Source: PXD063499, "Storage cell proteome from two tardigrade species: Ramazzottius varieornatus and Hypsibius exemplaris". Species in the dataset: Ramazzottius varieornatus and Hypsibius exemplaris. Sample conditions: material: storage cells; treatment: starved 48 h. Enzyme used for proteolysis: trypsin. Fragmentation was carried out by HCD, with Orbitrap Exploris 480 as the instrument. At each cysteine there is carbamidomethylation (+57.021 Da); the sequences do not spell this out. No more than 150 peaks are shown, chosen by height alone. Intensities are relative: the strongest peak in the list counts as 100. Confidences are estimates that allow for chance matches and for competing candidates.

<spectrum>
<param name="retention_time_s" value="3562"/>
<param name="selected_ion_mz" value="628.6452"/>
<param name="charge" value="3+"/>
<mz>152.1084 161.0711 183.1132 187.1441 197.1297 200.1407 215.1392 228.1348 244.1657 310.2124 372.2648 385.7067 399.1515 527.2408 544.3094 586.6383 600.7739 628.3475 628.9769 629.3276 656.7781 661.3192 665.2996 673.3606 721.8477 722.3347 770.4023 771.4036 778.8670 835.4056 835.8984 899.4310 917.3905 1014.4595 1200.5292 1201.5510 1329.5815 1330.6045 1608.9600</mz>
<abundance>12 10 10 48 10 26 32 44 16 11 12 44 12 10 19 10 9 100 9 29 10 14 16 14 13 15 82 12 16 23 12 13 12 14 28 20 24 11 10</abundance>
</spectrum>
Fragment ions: 244.17: y2, 372.26: y3, 544.31: y5, 673.36: y6, 770.40: y7, 385.71: y7++, 899.43: y8, 1014.46: y9, 1200.53: y11, 600.77: y11++, 1329.58: y12, 665.30: y12++, 721.85: y13++, 778.87: y14++, 835.41: y15++, 215.14: b2, 656.78: y12-NH3++, 197.13: b2-H2O, 310.21: b3-H2O, 187.14: a2, 200.14: int LN-CO, 228.13: int LN, 399.15: int PEGD, 771.40: y7 iso1
Ranked matches:
  LTLNIEGEDEPEGDKPK (confidence 99%)
Mods: none
Chemical formula: C80H130N20O32
Monoisotopic mass: 1882.9160 Da
Error: -1.2 ppm
Bonds covered: 12 of 16
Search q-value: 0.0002
Taxon: Ramazzottius varieornatus
Neutral mass: 1882.914 Da
Residues the ladder does not order: L1-T2, G7-E8, G13-D14, P16-K17